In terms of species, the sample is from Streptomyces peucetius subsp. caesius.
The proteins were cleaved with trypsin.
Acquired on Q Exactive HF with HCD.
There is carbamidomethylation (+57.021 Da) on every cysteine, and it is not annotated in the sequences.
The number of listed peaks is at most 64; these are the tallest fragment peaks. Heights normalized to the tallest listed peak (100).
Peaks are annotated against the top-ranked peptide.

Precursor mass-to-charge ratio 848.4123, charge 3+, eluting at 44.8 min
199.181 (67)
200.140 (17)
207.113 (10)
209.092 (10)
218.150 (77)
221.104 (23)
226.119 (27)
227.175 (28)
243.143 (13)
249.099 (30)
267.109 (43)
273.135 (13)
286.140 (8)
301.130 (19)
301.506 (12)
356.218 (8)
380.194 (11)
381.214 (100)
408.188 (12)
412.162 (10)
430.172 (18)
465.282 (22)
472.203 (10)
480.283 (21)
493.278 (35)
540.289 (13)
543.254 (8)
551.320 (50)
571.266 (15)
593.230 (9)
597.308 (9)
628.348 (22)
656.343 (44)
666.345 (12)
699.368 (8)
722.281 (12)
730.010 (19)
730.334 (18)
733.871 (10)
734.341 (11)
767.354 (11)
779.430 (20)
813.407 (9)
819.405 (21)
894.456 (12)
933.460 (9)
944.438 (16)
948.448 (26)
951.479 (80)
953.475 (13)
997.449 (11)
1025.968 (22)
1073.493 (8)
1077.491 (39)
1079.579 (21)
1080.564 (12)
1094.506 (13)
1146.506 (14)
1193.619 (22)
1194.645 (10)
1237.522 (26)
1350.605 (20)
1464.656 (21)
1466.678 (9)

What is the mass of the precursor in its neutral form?
Neutral mass: 2542.215 Da; formula: (m/z − 1.00728) × 3.

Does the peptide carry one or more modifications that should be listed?
No modification to report.

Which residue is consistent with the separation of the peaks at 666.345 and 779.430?
The gap comes to 113.085. The residue that fits is leucine or isoleucine (L/I), residue mass 113.084.

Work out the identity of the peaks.
218.150 (y2), 381.214 (y3), 480.283 (y4), 551.320 (y5), 666.345 (y6), 779.430 (y7), 894.456 (y8), 951.479 (y9), 1079.579 (y10), 540.289 (y10^2), 1193.619 (y11), 597.308 (y11^2), 733.871 (y13^2), 944.438 (y16^2), 1025.968 (y17^2), 1094.506 (y18^2), 730.010 (y18^3), 227.175 (b2), 356.218 (b3), 493.278 (b4), 656.343 (b5), 819.405 (b6), 948.448 (b7), 1077.491 (b8), 1237.522 (b9), 1350.605 (b10), 1464.656 (b11), 200.140 (y2-H2O), 933.460 (y9-H2O), 1073.493 (b18-NH3^2), 199.181 (a2), 465.282 (a4), 628.348 (a5), 243.143 (internal NK), 249.099 (internal EH-H2O), 267.109 (internal EH), 273.135 (internal HY-CO), 286.140 (internal GDL), 301.130 (internal HY), 380.194 (internal LEH), 412.162 (internal EHY-H2O), 430.172 (internal EHY), 543.254 (internal LEHY)

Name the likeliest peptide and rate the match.
LLEHYYEECLNKGDLDAVYAK (confidence 0.99)